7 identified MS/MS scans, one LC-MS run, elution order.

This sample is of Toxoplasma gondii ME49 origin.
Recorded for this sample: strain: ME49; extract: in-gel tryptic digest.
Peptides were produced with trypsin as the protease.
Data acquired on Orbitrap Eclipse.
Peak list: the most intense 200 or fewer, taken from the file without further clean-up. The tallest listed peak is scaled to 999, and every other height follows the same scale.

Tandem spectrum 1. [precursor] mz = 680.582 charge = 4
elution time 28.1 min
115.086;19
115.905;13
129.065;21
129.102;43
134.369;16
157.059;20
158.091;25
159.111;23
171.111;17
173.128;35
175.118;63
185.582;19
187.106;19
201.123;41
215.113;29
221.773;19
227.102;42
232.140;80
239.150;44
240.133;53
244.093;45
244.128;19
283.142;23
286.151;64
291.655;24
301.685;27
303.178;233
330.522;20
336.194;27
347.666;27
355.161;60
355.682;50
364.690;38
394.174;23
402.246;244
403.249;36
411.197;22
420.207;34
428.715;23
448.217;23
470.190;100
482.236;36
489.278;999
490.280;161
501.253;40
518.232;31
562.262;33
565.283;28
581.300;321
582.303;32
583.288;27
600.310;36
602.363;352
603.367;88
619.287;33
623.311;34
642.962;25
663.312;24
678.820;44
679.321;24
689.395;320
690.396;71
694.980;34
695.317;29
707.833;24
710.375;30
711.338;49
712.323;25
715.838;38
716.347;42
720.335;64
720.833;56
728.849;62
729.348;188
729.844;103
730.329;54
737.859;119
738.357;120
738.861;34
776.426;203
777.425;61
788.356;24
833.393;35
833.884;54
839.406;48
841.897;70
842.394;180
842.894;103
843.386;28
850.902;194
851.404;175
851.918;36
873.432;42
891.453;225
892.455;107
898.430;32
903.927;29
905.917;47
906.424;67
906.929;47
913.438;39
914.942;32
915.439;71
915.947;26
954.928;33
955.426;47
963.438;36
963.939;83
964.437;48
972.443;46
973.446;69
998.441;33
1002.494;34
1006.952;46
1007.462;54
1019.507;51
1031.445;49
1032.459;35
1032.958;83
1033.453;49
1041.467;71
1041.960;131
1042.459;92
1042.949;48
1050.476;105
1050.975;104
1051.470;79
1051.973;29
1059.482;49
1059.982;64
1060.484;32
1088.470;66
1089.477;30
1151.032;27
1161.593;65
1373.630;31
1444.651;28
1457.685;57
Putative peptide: QKGNATQQGPPHETPEQDSSLSVAGR
Chance of being right: 0.99
Could also be: none
Peak annotations:
| m/z | ion |
|---|---|
| 129.07 | int(AG) |
| 158.09 | y1-NH3 |
| 171.11 | int(VA) |
| 173.13 | int(SL-CO) |
| 175.12 | y1 |
| 187.11 | int(SV) |
| 201.12 | int(SL) |
| 215.11 | y2-NH3 |
| 227.10 | int(PE) |
| 232.14 | y2 |
| 239.15 | b2-H2O |
| 240.13 | b2-NH3 |
| 244.09 | int(QD) |
| 283.14 | int(QGP) |
| 286.15 | y3-NH3 |
| 291.66 | b6-H2O^2+ |
| 301.69 | y6^2+ |
| 303.18 | y3 |
| 336.19 | y7-H2O^2+ |
| 355.16 | int(PEQ) |
| 355.68 | b7-H2O^2+ |
| 364.69 | b7^2+ |
| 402.25 | y4 |
| 403.25 | y4 isotope |
| 411.20 | b4-NH3 |
| 420.21 | b8-NH3^2+ |
| 428.72 | b8^2+ |
| 448.22 | b9-H2O^2+ |
| 470.19 | int(PEQD) |
| 482.24 | b5-NH3 |
| 489.28 | y5 |
| 490.28 | y5 isotope |
| 501.25 | y10-H2O^2+ |
| 562.26 | int(PPHET) |
| 583.29 | b6-NH3 |
| 600.31 | b6 |
| 602.36 | y6 |
| 603.37 | y6 isotope |
| 623.31 | y12^2+ |
| 678.82 | b13-NH3^2+ |
| 679.32 | b13-NH3^2+ isotope |
| 689.40 | y7 |
| 690.40 | y7 isotope |
| 711.34 | b7-NH3 |
| 728.85 | b14-H2O^2+ |
| 729.35 | b14-NH3^2+ |
| 729.84 | b14-NH3^2+ isotope |
| 737.86 | b14^2+ |
| 738.36 | y14^2+ |
| 738.86 | y14^2+ isotope |
| 776.43 | y8 |
| 777.43 | y8 isotope |
| 839.41 | b8-NH3 |
| 841.90 | b16-H2O^2+ |
| 842.39 | b16-NH3^2+ |
| 842.89 | b16-NH3^2+ isotope |
| 850.90 | b16^2+ |
| 851.40 | b16^2+ isotope |
| 873.43 | y9-H2O |
| 891.45 | y9 |
| 892.46 | y9 isotope |
| 903.93 | y17^2+ |
| 905.92 | b17-H2O^2+ |
| 906.42 | b17-NH3^2+ |
| 906.93 | b17-NH3^2+ isotope |
| 913.44 | b9 |
| 914.94 | b17^2+ |
| 963.44 | b18-H2O^2+ |
| 963.94 | b18-NH3^2+ |
| 964.44 | b18-NH3^2+ isotope |
| 972.44 | b18^2+ |
| 1002.49 | y10-NH3 |
| 1006.95 | b19-H2O^2+ |
| 1007.46 | b19-H2O^2+ isotope |
| 1019.51 | y10 |
| 1050.48 | b20-H2O^2+ |
| 1050.98 | b20-H2O^2+ isotope |
| 1051.47 | b20-H2O^2+ 2nd isotope |
| 1051.97 | b20-H2O^2+ 3rd isotope |
| 1059.48 | b20^2+ |
| 1059.98 | b20^2+ isotope |
| 1060.48 | b20^2+ 2nd isotope |
| 1151.03 | b22-NH3^2+ |
| 1373.63 | b13 |
| 1457.69 | b14-NH3 |

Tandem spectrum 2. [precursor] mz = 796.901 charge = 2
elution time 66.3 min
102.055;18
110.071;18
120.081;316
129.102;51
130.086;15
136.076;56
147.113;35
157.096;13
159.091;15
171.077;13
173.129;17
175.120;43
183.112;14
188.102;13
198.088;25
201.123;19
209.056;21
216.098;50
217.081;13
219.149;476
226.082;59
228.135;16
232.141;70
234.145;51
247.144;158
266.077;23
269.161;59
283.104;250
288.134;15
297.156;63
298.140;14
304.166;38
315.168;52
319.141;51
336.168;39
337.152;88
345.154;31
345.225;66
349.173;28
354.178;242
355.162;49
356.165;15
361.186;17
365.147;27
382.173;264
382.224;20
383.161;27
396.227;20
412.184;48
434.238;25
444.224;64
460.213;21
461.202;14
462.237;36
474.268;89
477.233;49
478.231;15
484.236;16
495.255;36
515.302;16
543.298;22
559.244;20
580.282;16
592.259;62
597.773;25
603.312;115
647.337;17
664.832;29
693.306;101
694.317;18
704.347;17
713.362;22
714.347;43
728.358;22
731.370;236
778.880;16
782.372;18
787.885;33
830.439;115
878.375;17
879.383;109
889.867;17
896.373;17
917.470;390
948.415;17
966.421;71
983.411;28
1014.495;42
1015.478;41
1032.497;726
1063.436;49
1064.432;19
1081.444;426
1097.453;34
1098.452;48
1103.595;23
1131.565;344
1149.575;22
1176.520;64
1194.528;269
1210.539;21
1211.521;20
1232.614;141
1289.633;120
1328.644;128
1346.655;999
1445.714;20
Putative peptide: FVGGTVDSVQEELGR
Chance of being right: 0.99
Could also be: none
Peak annotations:
| m/z | ion |
|---|---|
| 102.06 | immonium E |
| 120.08 | immonium F |
| 129.10 | int(VG-CO) |
| 157.10 | int(VG) |
| 173.13 | int(TV-CO) |
| 175.12 | y1 |
| 183.11 | int(TV-H2O) |
| 198.09 | int(GGT-H2O) |
| 201.12 | int(TV) |
| 216.10 | int(GGT) |
| 219.15 | a2 |
| 228.14 | int(VQ) |
| 232.14 | y2 |
| 247.14 | b2 |
| 297.16 | int(SVQ-H2O) |
| 304.17 | b3 |
| 315.17 | int(SVQ) |
| 345.23 | y3 |
| 361.19 | b4 |
| 434.24 | a5 |
| 444.22 | b5-H2O |
| 462.24 | b5 |
| 474.27 | y4 |
| 543.30 | b6-H2O |
| 603.31 | y5 |
| 664.83 | y13-H2O^2+ |
| 713.36 | y6-H2O |
| 714.35 | y6-NH3 |
| 731.37 | y6 |
| 830.44 | y7 |
| 917.47 | y8 |
| 1014.50 | y9-H2O |
| 1015.48 | y9-NH3 |
| 1032.50 | y9 |
| 1131.57 | y10 |
| 1232.61 | y11 |
| 1289.63 | y12 |
| 1328.64 | y13-H2O |
| 1346.66 | y13 |
| 1445.71 | y14 |

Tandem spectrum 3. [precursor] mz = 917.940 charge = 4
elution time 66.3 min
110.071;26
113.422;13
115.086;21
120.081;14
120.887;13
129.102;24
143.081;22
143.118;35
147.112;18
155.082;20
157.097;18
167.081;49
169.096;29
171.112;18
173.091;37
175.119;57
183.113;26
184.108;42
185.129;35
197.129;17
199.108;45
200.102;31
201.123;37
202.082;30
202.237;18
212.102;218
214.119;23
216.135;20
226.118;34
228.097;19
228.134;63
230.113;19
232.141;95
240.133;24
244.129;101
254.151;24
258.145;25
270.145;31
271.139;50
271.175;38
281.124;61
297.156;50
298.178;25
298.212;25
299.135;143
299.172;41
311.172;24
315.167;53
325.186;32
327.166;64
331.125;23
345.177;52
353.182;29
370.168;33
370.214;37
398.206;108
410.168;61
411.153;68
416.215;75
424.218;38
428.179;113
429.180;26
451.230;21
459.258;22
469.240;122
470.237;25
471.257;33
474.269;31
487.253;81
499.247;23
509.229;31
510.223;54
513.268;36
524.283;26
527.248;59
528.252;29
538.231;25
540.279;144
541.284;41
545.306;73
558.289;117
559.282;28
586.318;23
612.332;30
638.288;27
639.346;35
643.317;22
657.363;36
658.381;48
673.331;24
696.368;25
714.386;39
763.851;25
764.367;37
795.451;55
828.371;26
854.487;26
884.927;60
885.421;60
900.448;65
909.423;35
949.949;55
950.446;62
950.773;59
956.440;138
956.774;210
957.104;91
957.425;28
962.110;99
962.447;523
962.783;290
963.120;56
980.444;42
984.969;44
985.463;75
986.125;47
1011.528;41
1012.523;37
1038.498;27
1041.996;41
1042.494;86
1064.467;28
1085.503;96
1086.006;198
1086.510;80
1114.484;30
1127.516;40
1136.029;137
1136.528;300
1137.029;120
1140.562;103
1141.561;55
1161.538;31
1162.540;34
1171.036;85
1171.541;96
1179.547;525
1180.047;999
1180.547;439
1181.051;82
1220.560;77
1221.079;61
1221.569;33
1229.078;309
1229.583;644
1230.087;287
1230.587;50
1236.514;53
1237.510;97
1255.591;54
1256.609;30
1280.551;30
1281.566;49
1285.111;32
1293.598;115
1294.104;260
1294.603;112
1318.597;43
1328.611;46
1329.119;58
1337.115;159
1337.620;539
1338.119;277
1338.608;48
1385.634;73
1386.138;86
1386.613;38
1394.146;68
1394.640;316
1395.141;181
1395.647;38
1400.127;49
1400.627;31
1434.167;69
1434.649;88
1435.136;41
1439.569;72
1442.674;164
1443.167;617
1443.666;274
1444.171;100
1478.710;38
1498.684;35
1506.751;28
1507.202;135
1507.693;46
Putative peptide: SGVTAAAVGAPNSEVSTSNAELERDDESEHLALEGR
Chance of being right: 0.99
Could also be: none
Peak annotations:
| m/z | ion |
|---|---|
| 110.07 | immonium H |
| 175.12 | y1 |
| 214.12 | int(AAA) |
| 216.14 | a3 |
| 226.12 | b3-H2O |
| 228.13 | int(AVG) |
| 232.14 | y2 |
| 240.13 | int(GVT-H2O) |
| 244.13 | b3 |
| 258.15 | int(GVT) |
| 281.12 | int(PNS-H2O) |
| 298.21 | int(LAL) |
| 299.14 | int(PNS) |
| 299.17 | int(AAVG) |
| 315.17 | int(TAAA) |
| 325.19 | int(VGAP) |
| 327.17 | b4-H2O |
| 331.13 | int(NSE) |
| 345.18 | b4 |
| 398.21 | b5-H2O |
| 416.22 | b5 |
| 428.18 | int(PNSE) |
| 429.18 | int(PNSE) isotope |
| 451.23 | int(EHLA) |
| 459.26 | a6 |
| 469.24 | b6-H2O |
| 474.27 | y4 |
| 487.25 | b6 |
| 527.25 | int(PNSEV) |
| 528.25 | int(PNSEV) isotope |
| 540.28 | b7-H2O |
| 541.28 | b7-H2O isotope |
| 545.31 | y5 |
| 558.29 | b7 |
| 639.35 | b8-H2O |
| 657.36 | b8 |
| 658.38 | y6 |
| 696.37 | b9-H2O |
| 714.39 | b9 |
| 795.45 | y7 |
| 884.93 | y15^2+ |
| 885.42 | y15^2+ isotope |
| 962.11 | y26^3+ |
| 984.97 | y17^2+ |
| 985.46 | y17^2+ isotope |
| 1011.53 | y9 |
| 1012.52 | y9 isotope |
| 1042.00 | y18^2+ |
| 1042.49 | y18^2+ isotope |
| 1085.50 | y19^2+ |
| 1086.01 | y19^2+ isotope |
| 1086.51 | y19^2+ 2nd isotope |
| 1127.52 | y20-NH3^2+ |
| 1136.03 | y20^2+ |
| 1136.53 | y20^2+ isotope |
| 1137.03 | y20^2+ 2nd isotope |
| 1140.56 | y10 |
| 1141.56 | y10 isotope |
| 1171.04 | y21-NH3^2+ |
| 1171.54 | y21-NH3^2+ isotope |
| 1179.55 | y21^2+ |
| 1180.05 | y21^2+ isotope |
| 1180.55 | y21^2+ 2nd isotope |
| 1181.05 | y21^2+ 3rd isotope |
| 1220.56 | y22-NH3^2+ |
| 1229.08 | y22^2+ |
| 1229.58 | y22^2+ isotope |
| 1230.09 | y22^2+ 2nd isotope |
| 1230.59 | y22^2+ 3rd isotope |
| 1255.59 | y11 |
| 1293.60 | y23^2+ |
| 1294.10 | y23^2+ isotope |
| 1294.60 | y23^2+ 2nd isotope |
| 1328.61 | y24-NH3^2+ |
| 1329.12 | y24-NH3^2+ isotope |
| 1337.12 | y24^2+ |
| 1385.63 | y25-NH3^2+ |
| 1386.14 | y25-NH3^2+ isotope |
| 1394.15 | y25^2+ |
| 1434.17 | y26-NH3^2+ |
| 1442.67 | y26^2+ |

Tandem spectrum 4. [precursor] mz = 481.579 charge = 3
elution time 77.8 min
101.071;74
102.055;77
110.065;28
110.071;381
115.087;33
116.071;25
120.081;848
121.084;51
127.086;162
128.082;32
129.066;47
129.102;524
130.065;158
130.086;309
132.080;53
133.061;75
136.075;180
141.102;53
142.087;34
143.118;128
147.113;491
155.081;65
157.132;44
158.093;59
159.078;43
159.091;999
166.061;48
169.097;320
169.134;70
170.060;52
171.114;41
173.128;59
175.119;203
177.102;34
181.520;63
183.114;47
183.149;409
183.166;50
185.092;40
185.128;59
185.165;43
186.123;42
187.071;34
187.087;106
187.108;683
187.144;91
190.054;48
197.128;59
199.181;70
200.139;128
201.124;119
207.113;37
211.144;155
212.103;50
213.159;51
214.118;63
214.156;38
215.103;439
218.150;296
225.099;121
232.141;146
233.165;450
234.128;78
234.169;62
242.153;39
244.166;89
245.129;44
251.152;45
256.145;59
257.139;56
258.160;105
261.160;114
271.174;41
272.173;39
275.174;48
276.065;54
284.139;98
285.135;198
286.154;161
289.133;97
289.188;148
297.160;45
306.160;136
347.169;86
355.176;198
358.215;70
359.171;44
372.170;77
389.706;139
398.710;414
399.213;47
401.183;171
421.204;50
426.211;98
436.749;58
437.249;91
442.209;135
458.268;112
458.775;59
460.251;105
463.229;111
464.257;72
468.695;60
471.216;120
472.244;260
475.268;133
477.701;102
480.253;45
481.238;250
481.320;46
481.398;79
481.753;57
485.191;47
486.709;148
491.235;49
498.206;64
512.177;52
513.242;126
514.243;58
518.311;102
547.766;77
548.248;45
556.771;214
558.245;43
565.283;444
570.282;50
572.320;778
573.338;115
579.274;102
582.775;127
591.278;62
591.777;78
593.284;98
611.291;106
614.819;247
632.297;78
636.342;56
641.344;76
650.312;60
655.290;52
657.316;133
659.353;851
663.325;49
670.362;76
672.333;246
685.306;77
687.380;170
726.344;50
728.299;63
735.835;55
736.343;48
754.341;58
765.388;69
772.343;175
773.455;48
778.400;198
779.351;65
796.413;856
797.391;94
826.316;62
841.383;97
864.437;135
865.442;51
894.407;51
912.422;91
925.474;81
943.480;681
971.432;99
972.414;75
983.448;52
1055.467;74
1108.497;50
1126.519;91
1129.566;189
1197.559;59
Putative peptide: VDVWFHSPWAAK
Chance of being right: 0.99
Could also be: none
Peak annotations:
| m/z | ion |
|---|---|
| 110.07 | immonium H |
| 120.08 | immonium F |
| 121.08 | immonium F isotope |
| 129.10 | y1-H2O |
| 130.09 | y1-NH3 |
| 147.11 | y1 |
| 159.09 | immonium W |
| 185.09 | int(SP) |
| 187.11 | a2 |
| 200.14 | y2-H2O |
| 201.12 | y2-NH3 |
| 215.10 | b2 |
| 218.15 | y2 |
| 225.10 | int(HS) |
| 256.15 | int(PW-CO) |
| 257.14 | int(FH-CO) |
| 258.16 | int(VW-CO) |
| 284.14 | int(PW) |
| 285.14 | int(FH) |
| 286.15 | int(VW) |
| 289.19 | y3 |
| 355.18 | int(PWA) |
| 372.17 | int(FHS) |
| 389.71 | y7-H2O^2+ |
| 398.71 | y7^2+ |
| 399.21 | y7^2+ isotope |
| 401.18 | int(DVW) |
| 442.21 | int(SPWA) |
| 471.22 | int(WFH) |
| 472.24 | y8^2+ |
| 475.27 | y4 |
| 556.77 | y9-NH3^2+ |
| 558.25 | int(WFHS) |
| 565.28 | y9^2+ |
| 570.28 | int(VWFH) |
| 572.32 | y5 |
| 614.82 | y10^2+ |
| 641.34 | y6-H2O |
| 659.35 | y6 |
| 663.33 | y11-H2O^2+ |
| 672.33 | y11^2+ |
| 778.40 | y7-H2O |
| 796.41 | y7 |
| 925.47 | y8-H2O |
| 943.48 | y8 |
| 1129.57 | y9 |

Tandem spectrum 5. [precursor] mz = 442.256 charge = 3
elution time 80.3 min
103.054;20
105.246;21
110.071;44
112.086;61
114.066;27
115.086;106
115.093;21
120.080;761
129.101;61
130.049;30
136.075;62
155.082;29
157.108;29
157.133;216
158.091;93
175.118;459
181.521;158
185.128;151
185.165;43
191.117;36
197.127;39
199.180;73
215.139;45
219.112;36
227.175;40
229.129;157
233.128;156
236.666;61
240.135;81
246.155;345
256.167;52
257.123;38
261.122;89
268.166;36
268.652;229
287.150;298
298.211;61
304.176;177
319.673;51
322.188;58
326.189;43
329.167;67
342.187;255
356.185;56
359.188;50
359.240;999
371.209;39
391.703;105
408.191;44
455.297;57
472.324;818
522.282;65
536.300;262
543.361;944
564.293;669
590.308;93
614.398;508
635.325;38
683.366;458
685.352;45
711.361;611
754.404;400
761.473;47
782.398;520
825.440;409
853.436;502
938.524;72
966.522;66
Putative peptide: FRPYFAALLAR
Chance of being right: 0.99
Could also be: none
Peak annotations:
| m/z | ion |
|---|---|
| 112.09 | immonium R-NH3 |
| 120.08 | immonium F |
| 136.08 | immonium Y |
| 157.11 | y1-H2O |
| 157.13 | int(AL-CO) |
| 158.09 | y1-NH3 |
| 175.12 | y1 |
| 185.13 | int(AL) |
| 191.12 | int(FA-CO) |
| 199.18 | int(LL-CO) |
| 219.11 | int(FA) |
| 227.18 | int(LL) |
| 229.13 | y2-NH3 |
| 233.13 | int(PY-CO) |
| 236.67 | y4^2+ |
| 246.16 | y2 |
| 256.17 | int(AAL) |
| 261.12 | int(PY) |
| 287.15 | b2-NH3 |
| 298.21 | int(ALL) |
| 304.18 | b2 |
| 356.19 | b5^2+ |
| 359.24 | y3 |
| 391.70 | b6^2+ |
| 408.19 | int(PYF) |
| 455.30 | y4-NH3 |
| 472.32 | y4 |
| 536.30 | a4 |
| 543.36 | y5 |
| 564.29 | b4 |
| 614.40 | y6 |
| 683.37 | a5 |
| 711.36 | b5 |
| 754.40 | a6 |
| 761.47 | y7 |
| 782.40 | b6 |
| 825.44 | a7 |
| 853.44 | b7 |
| 938.52 | a8 |
| 966.52 | b8 |

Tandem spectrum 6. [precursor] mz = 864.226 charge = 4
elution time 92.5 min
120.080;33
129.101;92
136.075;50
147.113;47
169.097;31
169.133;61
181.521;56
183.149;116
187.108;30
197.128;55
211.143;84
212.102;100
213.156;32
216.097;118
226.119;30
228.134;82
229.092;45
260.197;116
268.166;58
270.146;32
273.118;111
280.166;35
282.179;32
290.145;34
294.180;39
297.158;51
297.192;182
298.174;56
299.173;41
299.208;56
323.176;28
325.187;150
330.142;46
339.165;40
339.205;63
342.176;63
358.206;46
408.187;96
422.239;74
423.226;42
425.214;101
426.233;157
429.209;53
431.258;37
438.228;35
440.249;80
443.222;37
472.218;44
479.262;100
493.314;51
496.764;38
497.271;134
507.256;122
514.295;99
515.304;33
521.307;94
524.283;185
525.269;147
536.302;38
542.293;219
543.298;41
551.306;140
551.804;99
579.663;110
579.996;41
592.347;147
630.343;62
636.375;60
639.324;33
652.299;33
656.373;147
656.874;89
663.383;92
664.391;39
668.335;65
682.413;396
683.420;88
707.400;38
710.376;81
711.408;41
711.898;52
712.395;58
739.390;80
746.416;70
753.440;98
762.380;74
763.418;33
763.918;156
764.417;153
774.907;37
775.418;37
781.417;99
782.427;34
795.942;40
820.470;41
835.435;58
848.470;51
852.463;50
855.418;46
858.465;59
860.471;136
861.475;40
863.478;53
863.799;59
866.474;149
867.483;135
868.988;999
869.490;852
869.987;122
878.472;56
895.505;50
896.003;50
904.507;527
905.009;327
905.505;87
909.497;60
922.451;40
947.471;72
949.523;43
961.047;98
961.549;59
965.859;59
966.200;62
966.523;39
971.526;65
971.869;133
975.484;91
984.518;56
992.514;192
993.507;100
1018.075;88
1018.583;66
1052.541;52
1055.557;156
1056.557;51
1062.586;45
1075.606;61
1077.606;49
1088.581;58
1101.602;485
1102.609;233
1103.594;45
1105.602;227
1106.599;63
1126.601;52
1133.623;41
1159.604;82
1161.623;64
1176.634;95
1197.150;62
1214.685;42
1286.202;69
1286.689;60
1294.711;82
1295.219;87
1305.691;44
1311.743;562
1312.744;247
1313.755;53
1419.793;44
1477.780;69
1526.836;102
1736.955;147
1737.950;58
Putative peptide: GVSQGLPGGLPVAATNNLAPLSQPLPHNAPPVEIK
Chance of being right: 0.90
Could also be: none
Peak annotations:
| m/z | ion |
|---|---|
| 129.10 | a2 |
| 147.11 | y1 |
| 169.10 | int(AP) |
| 169.13 | int(PV-CO) |
| 183.15 | int(LP-CO) |
| 187.11 | int(VS) |
| 197.13 | int(PV) |
| 211.14 | int(LP) |
| 212.10 | int(PGG) |
| 216.10 | int(SQ) |
| 226.12 | b3-H2O |
| 228.13 | int(NL) |
| 229.09 | int(NN) |
| 260.20 | y2 |
| 268.17 | int(GLP) |
| 273.12 | int(SQG) |
| 280.17 | int(PLS-H2O) |
| 282.18 | int(LAP) |
| 294.18 | int(PPV) |
| 298.17 | int(PLS) |
| 299.17 | int(QGL) |
| 325.19 | int(GLPG) |
| 330.14 | int(TNN) |
| 342.18 | int(NNL) |
| 422.24 | int(PGGLP) |
| 423.23 | int(PPVE) |
| 426.23 | int(PLSQ) |
| 429.21 | b5 |
| 440.25 | int(PVAAT) |
| 443.22 | int(TNNL) |
| 514.30 | a6 |
| 521.31 | int(PGGLPV) |
| 524.28 | b6-H2O |
| 525.27 | b6-NH3 |
| 542.29 | b6 |
| 543.30 | b6 isotope |
| 551.31 | y10^2+ |
| 551.80 | y10^2+ isotope |
| 579.66 | y16^3+ |
| 580.00 | y16^3+ isotope |
| 636.38 | int(PLSQPL) |
| 656.37 | y12^2+ |
| 656.87 | y12^2+ isotope |
| 682.41 | y6 |
| 683.42 | y6 isotope |
| 711.90 | y13-NH3^2+ |
| 712.40 | y13-NH3^2+ isotope |
| 763.92 | y14^2+ |
| 764.42 | y14^2+ isotope |
| 820.47 | y15^2+ |
| 848.47 | b10-H2O |
| 860.47 | y16-NH3^2+ |
| 866.47 | b10 |
| 867.48 | b10 isotope |
| 868.99 | y16^2+ |
| 869.49 | y16^2+ isotope |
| 869.99 | y16^2+ 2nd isotope |
| 895.51 | y17-H2O^2+ |
| 896.00 | y17-H2O^2+ isotope |
| 904.51 | y17^2+ |
| 905.01 | y17^2+ isotope |
| 905.51 | y17^2+ 2nd isotope |
| 961.05 | y18^2+ |
| 961.55 | y18^2+ isotope |
| 971.53 | y29^3+ |
| 971.87 | y29^3+ isotope |
| 1018.08 | y19^2+ |
| 1018.58 | y19^2+ isotope |
| 1062.59 | b12 |
| 1101.60 | y10 |
| 1102.61 | y10 isotope |
| 1133.62 | b13 |
| 1214.69 | y11 |
| 1286.20 | y25-NH3^2+ |
| 1294.71 | y25^2+ |
| 1295.22 | y25^2+ isotope |
| 1311.74 | y12 |
| 1312.74 | y12 isotope |
| 1313.76 | y12 2nd isotope |
| 1526.84 | y14 |
| 1736.96 | y16 |
| 1737.95 | y16 isotope |

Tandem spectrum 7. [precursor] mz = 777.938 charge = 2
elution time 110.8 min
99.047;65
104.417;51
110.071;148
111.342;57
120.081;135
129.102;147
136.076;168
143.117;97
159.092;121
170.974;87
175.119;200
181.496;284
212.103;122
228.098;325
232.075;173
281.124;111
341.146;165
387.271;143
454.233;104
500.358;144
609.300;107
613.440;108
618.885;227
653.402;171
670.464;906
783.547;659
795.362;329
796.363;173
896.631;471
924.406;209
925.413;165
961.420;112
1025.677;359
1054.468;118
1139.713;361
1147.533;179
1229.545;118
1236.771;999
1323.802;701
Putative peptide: AC(+57.02)SPNELLGLLLVR
Chance of being right: 0.99
Could also be: none
Peak annotations:
| m/z | ion |
|---|---|
| 175.12 | y1 |
| 212.10 | int(PN) |
| 232.08 | b2 |
| 341.15 | int(PNE) |
| 387.27 | y3 |
| 454.23 | int(PNEL) |
| 500.36 | y4 |
| 613.44 | y5 |
| 618.89 | y11^2+ |
| 653.40 | y12-H2O^2+ |
| 670.46 | y6 |
| 783.55 | y7 |
| 896.63 | y8 |
| 1025.68 | y9 |
| 1139.71 | y10 |
| 1236.77 | y11 |
| 1323.80 | y12 |